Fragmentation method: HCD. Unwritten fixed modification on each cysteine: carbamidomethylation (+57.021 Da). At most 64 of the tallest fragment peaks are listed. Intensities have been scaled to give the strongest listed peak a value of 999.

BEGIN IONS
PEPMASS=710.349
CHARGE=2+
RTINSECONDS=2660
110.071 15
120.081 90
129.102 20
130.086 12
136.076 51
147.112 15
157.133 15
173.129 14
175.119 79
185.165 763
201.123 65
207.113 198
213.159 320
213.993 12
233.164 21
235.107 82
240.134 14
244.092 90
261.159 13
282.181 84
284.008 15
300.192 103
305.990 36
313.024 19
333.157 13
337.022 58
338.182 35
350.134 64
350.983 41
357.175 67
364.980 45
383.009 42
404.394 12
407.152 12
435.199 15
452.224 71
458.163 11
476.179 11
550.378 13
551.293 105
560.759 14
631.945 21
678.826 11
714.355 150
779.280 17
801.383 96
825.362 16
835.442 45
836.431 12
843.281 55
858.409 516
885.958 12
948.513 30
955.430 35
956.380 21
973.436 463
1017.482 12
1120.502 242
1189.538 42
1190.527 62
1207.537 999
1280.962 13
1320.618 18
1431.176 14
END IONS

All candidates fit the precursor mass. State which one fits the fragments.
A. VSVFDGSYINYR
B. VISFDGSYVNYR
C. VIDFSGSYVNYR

Answer: B
Looking at matched b and y ions, we get 4 for A, 14 for B and 10 for C.

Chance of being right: 99%
Labelled peaks: {"120.081": "imm. F", "136.076": "imm. Y", "173.129": "int. IS-CO", "175.119": "y1", "185.165": "a2", "201.123": "int. IS", "207.113": "int. SF-CO", "213.159": "b2", "235.107": "int. SF", "282.181": "b3-H2O", "300.192": "b3", "338.182": "y2", "350.134": "int. SFD", "407.152": "int. SFDG", "435.199": "y3-NH3", "452.224": "y3", "551.293": "y4", "560.759": "y9²⁺", "714.355": "y5", "801.383": "y6", "858.409": "y7", "955.430": "y8-H2O", "973.436": "y8", "1120.502": "y9", "1207.537": "y10", "1320.618": "y11"}